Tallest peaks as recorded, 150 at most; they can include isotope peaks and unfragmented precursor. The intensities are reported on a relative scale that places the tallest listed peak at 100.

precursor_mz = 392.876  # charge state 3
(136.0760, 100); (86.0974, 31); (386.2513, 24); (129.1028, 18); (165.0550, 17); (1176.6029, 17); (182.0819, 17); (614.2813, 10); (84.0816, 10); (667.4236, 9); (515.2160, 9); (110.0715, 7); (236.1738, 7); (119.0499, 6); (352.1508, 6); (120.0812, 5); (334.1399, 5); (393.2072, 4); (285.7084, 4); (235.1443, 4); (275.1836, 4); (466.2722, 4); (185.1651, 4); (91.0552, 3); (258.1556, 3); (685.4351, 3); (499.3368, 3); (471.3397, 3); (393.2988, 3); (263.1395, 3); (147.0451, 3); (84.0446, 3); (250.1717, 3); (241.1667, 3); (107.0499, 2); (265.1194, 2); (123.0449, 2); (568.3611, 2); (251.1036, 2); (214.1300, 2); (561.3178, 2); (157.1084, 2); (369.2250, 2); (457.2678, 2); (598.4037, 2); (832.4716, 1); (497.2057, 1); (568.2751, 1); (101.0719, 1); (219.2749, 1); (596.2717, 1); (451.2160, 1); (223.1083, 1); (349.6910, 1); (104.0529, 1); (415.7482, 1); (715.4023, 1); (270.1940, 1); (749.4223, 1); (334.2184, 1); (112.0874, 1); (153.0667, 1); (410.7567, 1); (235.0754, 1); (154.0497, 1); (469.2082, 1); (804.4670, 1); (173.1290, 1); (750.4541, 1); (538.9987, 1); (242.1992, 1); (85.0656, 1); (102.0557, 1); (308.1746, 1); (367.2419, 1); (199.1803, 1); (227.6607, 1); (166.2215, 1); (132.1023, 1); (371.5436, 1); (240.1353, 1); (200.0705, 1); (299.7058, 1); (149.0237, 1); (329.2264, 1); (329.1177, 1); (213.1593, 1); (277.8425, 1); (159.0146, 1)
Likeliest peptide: RTKIVYSM(ox)Y
Estimated confidence: probable, 90%
Alternatives: RTKIVSYM(ox)Y (unlikely, 5%)
These differ by one swap of neighbours.
Modified residues: oxidation on M8
Formula: C53H85N13O15S
Theoretical neutral mass: 1175.6009 Da
Intensity explained: 64%
Protein: Protein C-mannosyl-transferase DPY19L1 (DPY19L1, Q2PZI1)
Species: Homo sapiens
Precursor neutral mass: 1175.606 Da
Assignments for the first candidate: y1 (182.0819), y2 (329.1177), b2 (258.1556), b3 (386.2513), b4 (499.3368), b4^2 (250.1717), b5 (598.4037), b5^2 (299.7058), y2-64 (265.1194), y3-64 (352.1508), y4-64 (515.2160), y5-64 (614.2813), b3-17 (369.2250), b4-18^2 (241.1667), b7-18^2 (415.7482), a4 (471.3397), p-64^3 (371.5436), p (1176.6029), int(IV-28) (185.1651), int(IV) (213.1593), int(YS-28) (223.1083), int(SM(ox)) (235.0754), int(VY-28) (235.1443), int(YS) (251.1036), int(VY) (263.1395), int(VYSM(ox)) (497.2057), imm(K-17) (84.0816), imm(L/I) (86.0974), imm(M) (104.0529), imm(R-17) (112.0874), imm(Y) (136.0760)

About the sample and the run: The sample originates from Homo sapiens. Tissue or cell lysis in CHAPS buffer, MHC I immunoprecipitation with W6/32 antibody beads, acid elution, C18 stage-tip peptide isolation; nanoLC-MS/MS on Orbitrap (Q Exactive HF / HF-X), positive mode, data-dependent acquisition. The sample: extract: MHC class I immunoprecipitated peptides. No protease digestion was performed before the peptides were measured.